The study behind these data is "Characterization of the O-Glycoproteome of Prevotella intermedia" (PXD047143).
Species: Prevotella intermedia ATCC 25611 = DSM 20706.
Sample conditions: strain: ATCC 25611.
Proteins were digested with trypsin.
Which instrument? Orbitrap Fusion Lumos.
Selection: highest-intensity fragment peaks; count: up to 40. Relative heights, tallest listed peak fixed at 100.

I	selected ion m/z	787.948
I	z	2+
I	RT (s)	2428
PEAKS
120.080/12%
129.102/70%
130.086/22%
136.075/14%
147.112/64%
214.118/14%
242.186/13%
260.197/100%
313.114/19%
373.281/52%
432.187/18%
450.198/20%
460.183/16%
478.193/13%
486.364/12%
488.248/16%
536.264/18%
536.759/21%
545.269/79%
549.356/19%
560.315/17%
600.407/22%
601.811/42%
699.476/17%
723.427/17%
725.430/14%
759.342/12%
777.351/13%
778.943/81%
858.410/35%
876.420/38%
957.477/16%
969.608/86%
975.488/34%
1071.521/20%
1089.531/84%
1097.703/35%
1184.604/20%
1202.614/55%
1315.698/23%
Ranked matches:
1) EGSGFKGNVVNIILK, probability 99%
Mods: none
Chemical formula: C71H119N19O21
Monoisotopic mass: 1573.8828 Da
Explained intensity: 95%
Bond coverage: 10 of 14
Precursor neutral mass: 1573.881 Da
Peak labels: 120.08 (immonium F), 129.10 (y1-H2O), 130.09 (y1-NH3), 147.11 (y1), 214.12 (NV internal), 242.19 (y2-H2O), 260.20 (y2), 313.11 (b4-H2O), 373.28 (y3), 450.20 (a5), 460.18 (b5-H2O), 478.19 (b5), 486.36 (y4), 488.25 (b10++), 536.26 (b11-H2O++), 536.76 (b11-NH3++), 545.27 (b11++), 549.36 (y10++), 600.41 (y5), 601.81 (b12++), 699.48 (y6), 723.43 (y14++), 759.34 (b8-H2O), 777.35 (b8), 778.94 (prec-H2O++), 858.41 (b9-H2O), 876.42 (b9), 957.48 (b10-H2O), 969.61 (y9), 975.49 (b10), 1071.52 (b11-H2O), 1089.53 (b11), 1097.70 (y10), 1184.60 (b12-H2O), 1202.61 (b12), 1315.70 (b13)